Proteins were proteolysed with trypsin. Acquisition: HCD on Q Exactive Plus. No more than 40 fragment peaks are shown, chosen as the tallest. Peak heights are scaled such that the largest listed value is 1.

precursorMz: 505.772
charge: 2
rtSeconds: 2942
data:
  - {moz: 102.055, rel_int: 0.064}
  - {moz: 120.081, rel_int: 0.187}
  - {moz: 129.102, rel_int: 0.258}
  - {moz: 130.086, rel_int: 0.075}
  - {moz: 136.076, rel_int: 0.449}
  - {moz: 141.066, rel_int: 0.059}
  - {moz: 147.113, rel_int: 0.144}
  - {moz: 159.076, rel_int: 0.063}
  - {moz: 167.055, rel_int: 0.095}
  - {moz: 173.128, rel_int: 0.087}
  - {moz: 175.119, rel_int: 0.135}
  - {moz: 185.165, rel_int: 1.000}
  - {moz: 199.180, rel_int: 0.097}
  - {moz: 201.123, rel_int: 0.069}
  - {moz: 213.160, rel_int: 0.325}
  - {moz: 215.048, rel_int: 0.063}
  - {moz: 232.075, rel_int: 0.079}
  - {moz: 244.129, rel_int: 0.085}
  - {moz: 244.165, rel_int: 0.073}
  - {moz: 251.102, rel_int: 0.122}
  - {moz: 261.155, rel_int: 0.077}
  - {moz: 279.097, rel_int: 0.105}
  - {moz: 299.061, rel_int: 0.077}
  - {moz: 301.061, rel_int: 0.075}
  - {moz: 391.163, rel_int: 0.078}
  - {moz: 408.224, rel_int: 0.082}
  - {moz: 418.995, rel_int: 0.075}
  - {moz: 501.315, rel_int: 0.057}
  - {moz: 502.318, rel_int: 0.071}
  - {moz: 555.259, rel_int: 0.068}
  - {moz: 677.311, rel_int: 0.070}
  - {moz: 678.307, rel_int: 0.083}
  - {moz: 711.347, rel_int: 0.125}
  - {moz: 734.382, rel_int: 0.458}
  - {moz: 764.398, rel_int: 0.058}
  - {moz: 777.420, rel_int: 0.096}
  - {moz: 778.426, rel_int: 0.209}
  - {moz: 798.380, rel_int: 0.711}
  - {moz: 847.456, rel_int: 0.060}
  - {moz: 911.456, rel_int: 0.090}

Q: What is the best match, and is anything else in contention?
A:
1. VLSGVM(ox)FNK, 99%

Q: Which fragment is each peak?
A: 120.08 Imm-F | 129.10 y1-H2O | 130.09 y1-NH3 | 147.11 y1 | 173.13 internal-LS-CO | 185.17 a2 | 201.12 internal-LS | 213.16 b2 | 244.13 y2-NH3 | 261.16 y2 | 391.16 internal-SGVM(ox) | 408.22 y3 | 555.26 y4 | 711.35 y6 | 734.38 y7-CH4SO | 798.38 y7 | 911.46 y8

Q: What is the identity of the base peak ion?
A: mz=185.165; ion=a2; description=the first 2 residues (VL), charge 1+, minus CO

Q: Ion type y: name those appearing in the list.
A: y1, y2, y3, y4, y6, y7 and y8.